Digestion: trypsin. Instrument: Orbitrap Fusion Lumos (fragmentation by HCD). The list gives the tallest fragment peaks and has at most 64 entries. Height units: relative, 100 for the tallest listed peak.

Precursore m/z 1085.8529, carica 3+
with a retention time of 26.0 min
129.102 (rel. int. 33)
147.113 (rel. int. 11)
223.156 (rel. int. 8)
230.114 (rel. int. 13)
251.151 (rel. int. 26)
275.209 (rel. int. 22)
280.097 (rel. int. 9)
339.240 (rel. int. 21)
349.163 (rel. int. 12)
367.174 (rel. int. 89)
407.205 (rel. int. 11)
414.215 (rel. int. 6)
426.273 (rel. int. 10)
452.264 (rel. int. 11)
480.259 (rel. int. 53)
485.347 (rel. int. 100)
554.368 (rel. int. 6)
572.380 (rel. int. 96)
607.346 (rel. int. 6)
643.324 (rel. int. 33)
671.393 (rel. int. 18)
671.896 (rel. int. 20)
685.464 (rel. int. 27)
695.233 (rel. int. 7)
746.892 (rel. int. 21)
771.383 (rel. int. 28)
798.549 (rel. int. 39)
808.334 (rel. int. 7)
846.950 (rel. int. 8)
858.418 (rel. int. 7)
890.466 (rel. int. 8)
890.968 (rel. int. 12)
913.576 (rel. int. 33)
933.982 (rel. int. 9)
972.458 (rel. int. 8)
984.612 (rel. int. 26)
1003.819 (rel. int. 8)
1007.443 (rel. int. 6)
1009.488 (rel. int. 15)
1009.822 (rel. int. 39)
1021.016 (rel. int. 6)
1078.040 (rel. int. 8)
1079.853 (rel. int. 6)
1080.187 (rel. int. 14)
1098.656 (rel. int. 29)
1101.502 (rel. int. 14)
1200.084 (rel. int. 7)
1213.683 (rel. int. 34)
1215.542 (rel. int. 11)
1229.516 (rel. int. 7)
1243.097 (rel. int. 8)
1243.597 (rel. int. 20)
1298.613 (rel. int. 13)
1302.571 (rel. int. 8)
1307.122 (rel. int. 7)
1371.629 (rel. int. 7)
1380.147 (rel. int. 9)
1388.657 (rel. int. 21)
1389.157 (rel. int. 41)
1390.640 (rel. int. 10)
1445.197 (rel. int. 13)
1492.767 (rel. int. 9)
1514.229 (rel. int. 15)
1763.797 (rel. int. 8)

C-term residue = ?
K, that is, lysine.

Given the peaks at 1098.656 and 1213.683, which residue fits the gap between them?
A gap of 115.027 fits aspartate (D), residue mass 115.027.

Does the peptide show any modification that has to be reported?
Yes. To be listed: trioxidation on C17.

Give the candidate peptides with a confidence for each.
TQHLYQSNENSSSSSIC(+47.98)KDNADLLSPLKK (prob. 90%)

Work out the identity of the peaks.
129.102: y1-H2O, 147.113: y1, 223.156: HL-CO internal, 230.114: b2, 251.151: HL internal, 275.209: y2, 280.097: C(+47.98)K internal, 339.240: PLK internal, 349.163: b3-H2O, 367.174: b3, 414.215: HLY internal, 426.273: SPLK internal, 452.264: a4, 480.259: b4, 485.347: y4, 554.368: y5-H2O, 572.380: y5, 607.346: y11++, 643.324: b5, 671.393: y12++, 671.896: y12++ iso1, 685.464: y6, 746.892: y13++, 771.383: b6, 798.549: y7, 846.950: y15++, 858.418: b7, 890.466: y16++, 890.968: y16++ iso1, 913.576: y8, 933.982: y17++, 972.458: b8, 984.612: y9, 1009.488: y27+++, 1009.822: y27+++ iso1, 1021.016: y19++, 1078.040: y20++, 1079.853: p-H2O+++, 1080.187: p-NH3+++, 1098.656: y10, 1101.502: b9, 1213.683: y11, 1215.542: b10, 1229.516: b22++, 1243.097: y23++, 1243.597: y23++ iso1, 1298.613: y24-NH3++, 1302.571: b11, 1307.122: y24++, 1380.147: y25-NH3++, 1388.657: y25++, 1389.157: y25++ iso1, 1445.197: y26++, 1492.767: y13, 1763.797: b16